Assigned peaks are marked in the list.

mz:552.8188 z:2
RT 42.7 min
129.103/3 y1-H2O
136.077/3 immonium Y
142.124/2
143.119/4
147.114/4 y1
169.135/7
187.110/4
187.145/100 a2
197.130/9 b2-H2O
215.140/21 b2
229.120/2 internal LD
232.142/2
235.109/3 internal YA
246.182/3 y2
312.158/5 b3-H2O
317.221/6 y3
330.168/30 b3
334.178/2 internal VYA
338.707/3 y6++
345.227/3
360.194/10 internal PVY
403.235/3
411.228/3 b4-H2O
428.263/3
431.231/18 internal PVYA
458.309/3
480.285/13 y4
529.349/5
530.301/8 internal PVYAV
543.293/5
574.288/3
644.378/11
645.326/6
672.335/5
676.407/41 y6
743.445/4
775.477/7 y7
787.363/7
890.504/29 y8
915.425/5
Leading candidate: TLDVPVYAVK, very strong
Modified residues: none
Elemental formula: C52H85N11O15
Monoisotopic mass: 1103.6227 Da
Backbone bonds with an ion: 7 of 9
Protein: Coatomer subunit alpha (LOC113495443, A0A7E5VNQ1)
Position in protein: 571-580
Measured neutral mass: 1103.623 Da

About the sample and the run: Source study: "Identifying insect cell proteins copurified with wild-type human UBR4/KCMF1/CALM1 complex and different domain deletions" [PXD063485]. The sample comes from Trichoplusia ni. Sample details: strain: High Five cells; material: purified recombinant human UBR4/KCMF1/CALM1 complex with copurified insect proteins; extract: HisTrap affinity and size-exclusion purification. The digestion used trypsin. Measured on Orbitrap Exploris 480 (HCD).